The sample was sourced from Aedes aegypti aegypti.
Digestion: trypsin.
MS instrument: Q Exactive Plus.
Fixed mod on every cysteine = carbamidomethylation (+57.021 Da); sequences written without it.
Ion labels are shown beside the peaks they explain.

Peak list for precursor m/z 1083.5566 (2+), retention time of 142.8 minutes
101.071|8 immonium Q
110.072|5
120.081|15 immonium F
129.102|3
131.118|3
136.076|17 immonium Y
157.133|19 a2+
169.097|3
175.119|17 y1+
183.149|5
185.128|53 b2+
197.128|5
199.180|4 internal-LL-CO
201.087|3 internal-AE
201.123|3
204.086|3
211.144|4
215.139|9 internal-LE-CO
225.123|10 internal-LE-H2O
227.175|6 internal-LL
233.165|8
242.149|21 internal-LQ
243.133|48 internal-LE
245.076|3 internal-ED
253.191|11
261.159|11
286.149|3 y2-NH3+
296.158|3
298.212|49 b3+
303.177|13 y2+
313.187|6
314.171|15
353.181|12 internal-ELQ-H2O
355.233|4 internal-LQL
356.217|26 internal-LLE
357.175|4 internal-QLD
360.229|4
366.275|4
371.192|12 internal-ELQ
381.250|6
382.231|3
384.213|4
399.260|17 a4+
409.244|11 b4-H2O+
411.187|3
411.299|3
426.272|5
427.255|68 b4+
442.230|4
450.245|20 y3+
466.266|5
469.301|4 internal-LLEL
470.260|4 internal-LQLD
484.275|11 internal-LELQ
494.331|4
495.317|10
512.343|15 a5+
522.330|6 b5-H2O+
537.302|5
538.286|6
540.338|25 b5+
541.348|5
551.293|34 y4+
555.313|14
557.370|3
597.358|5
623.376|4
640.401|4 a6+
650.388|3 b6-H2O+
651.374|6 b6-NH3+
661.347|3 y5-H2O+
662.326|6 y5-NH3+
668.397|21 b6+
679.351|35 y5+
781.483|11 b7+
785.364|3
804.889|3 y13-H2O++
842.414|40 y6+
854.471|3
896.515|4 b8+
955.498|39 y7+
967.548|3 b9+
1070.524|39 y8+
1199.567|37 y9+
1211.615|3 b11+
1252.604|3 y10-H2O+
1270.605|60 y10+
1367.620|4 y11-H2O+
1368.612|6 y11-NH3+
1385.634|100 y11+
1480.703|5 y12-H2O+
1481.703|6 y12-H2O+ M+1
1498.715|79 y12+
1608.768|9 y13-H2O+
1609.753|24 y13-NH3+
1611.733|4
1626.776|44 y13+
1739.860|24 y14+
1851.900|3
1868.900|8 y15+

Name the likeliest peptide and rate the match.
ALLELQLDAEDLYQTFQR, probability 0.99

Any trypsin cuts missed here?
The peptide contains none.